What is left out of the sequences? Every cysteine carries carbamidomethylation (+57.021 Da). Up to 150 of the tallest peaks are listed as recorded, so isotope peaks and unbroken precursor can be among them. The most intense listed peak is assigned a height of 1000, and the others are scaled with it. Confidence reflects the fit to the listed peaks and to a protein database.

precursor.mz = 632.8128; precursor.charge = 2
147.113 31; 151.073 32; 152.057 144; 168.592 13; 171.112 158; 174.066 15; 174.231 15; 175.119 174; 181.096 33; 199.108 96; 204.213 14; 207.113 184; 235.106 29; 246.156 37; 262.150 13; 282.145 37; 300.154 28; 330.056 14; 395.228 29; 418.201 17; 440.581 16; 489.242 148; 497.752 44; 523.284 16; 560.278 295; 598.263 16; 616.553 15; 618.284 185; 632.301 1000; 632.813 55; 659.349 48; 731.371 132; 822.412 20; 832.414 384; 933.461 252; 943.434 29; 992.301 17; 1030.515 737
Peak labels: y1 +R = 175.119, y3 +QD = 418.201, y4 +A = 489.242, y5 +E = 618.284, y6 +L = 731.371, y7 +T = 832.414, y8 +T = 933.461, y9 +P = 1030.515, b2 +YA = 235.106, a2 = 207.113, precursor++ = 632.813, int. PT-CO = 171.112, int. PT-H2O = 181.096, int. PT = 199.108, int. PTT-H2O = 282.145, int. PTT = 300.154
Assignment: YAPTTLEAQDR 99%
Modified residues: none; Theoretical neutral mass: 1263.6095 Da; Precursor error: +1.2 ppm; Share of listed intensity explained: 59%; Cleavages seen: 8 of 10; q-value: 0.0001; Species: Caenorhabditis elegans; Stretches of unproven order: Y1-A2, Q9-D10

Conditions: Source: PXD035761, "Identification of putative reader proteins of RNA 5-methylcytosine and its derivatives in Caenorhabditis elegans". Sample: Caenorhabditis elegans. The sample: material: whole worm lysate, RNA bait pulldown; time: gravid adult; medium: NGM plates with E. coli HB101. The digestion used trypsin. MS instrument: Q Exactive. Peaks come from MaxQuant's processed lists, in which most multiply charged fragments are given as 1+.